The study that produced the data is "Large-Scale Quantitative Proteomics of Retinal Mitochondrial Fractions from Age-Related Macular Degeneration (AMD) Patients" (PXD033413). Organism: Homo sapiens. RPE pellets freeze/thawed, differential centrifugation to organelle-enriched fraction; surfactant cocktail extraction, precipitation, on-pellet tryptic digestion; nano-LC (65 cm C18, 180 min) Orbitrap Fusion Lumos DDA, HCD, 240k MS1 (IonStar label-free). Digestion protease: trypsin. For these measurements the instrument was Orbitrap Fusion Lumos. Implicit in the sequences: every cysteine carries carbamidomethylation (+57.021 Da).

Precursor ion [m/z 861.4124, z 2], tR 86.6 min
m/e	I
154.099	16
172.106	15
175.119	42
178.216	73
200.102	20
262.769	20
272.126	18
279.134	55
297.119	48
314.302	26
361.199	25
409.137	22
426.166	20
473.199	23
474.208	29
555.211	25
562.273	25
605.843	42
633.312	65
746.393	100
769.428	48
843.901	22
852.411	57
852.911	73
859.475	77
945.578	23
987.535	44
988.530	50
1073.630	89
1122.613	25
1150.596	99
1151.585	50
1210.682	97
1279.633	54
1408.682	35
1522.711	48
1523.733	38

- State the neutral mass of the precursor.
  Neutral mass: 1720.810 Da; formula: (m/z − 1.00728) × 2.

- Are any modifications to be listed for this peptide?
  No modification to report.

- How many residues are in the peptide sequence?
  Number of residues: 14.

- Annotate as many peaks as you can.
  m/z 172.11: a_2+
m/z 175.12: y_1+
m/z 200.10: b_2+
m/z 297.12: b_3-NH3+
m/z 361.20: y_2+
m/z 426.17: b_4-NH3+
m/z 555.21: b_5-NH3+
m/z 562.27: y_4+
m/z 633.31: y_5+
m/z 746.39: y_6+
m/z 852.41: prec-H2O++
m/z 852.91: prec-NH3++
m/z 859.48: y_7+
m/z 987.54: y_8+
m/z 988.53: y_8+ isotope
m/z 1150.60: y_9+
m/z 1279.63: y_10+
m/z 1408.68: y_11+
m/z 1522.71: y_12+

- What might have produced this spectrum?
  1. QANEEYQILANSWR, probability 0.99